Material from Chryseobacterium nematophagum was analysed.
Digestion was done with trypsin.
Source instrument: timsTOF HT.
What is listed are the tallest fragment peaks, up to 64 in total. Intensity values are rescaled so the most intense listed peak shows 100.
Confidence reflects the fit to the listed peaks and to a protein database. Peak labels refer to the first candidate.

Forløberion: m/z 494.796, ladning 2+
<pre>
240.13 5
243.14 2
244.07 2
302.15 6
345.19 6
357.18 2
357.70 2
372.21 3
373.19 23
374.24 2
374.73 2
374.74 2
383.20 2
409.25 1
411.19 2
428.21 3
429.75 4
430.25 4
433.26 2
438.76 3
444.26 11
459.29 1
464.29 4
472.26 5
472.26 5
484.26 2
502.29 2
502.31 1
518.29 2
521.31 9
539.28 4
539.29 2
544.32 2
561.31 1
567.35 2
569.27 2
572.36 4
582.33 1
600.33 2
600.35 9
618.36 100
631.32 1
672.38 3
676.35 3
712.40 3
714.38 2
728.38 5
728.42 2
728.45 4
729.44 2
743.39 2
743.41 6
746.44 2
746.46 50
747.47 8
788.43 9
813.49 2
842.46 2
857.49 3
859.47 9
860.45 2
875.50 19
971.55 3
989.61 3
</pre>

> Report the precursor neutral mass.
In daltons, 987.577, from (m/z − 1.00728) × 2.

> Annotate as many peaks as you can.
464.29 y4, 521.31 y5 +G, 618.36 y6 +P, 746.46 y7 +K, 875.50 y8 +E, 672.38 b6, 743.41 b7 +A, 372.21 b7^2, 857.49 y8-18, 302.15 int(PGF), 373.19 int(PGFA), 430.25 int(KPGF), 472.26 int(PGFAV)

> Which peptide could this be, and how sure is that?
LEKPGFAVK
Assignment confidence: 0.99

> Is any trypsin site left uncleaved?
No.